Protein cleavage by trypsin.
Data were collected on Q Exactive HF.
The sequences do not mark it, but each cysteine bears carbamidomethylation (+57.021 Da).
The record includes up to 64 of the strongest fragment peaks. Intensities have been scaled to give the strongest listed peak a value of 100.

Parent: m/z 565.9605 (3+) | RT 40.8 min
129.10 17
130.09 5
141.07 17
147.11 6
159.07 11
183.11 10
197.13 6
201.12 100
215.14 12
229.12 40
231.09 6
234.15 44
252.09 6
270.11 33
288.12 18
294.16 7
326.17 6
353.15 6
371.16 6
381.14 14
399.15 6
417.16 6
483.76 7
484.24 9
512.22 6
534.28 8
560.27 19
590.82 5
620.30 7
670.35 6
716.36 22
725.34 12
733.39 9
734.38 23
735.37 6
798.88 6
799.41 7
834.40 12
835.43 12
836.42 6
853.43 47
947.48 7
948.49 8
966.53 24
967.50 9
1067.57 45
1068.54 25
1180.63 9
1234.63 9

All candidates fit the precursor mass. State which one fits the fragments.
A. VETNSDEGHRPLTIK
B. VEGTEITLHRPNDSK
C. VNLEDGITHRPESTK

Best fit: B

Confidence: 99%
Peaks accounted for: 201.12 -> a2 | 853.43 -> y7 | 1067.57 -> y9 | 234.15 -> y2 | 229.12 -> b2 | 270.11 -> int. EGT-H2O | 966.53 -> y8 | 734.38 -> y13++ | 716.36 -> y6 | 560.27 -> y5 | 288.12 -> int. EGT | 141.07 -> int. GT-H2O | 129.10 -> y1-H2O | 215.14 -> int. IT | 835.43 -> y7-H2O | 159.07 -> int. GT | 1180.63 -> y10 | 948.49 -> y8-H2O | 534.28 -> y9++ | 294.16 -> int. HR | 483.76 -> y8++ | 836.42 -> y7-NH3 | 147.11 -> y1 | 197.13 -> int. IT-H2O | 590.82 -> y10++ | 130.09 -> y1-NH3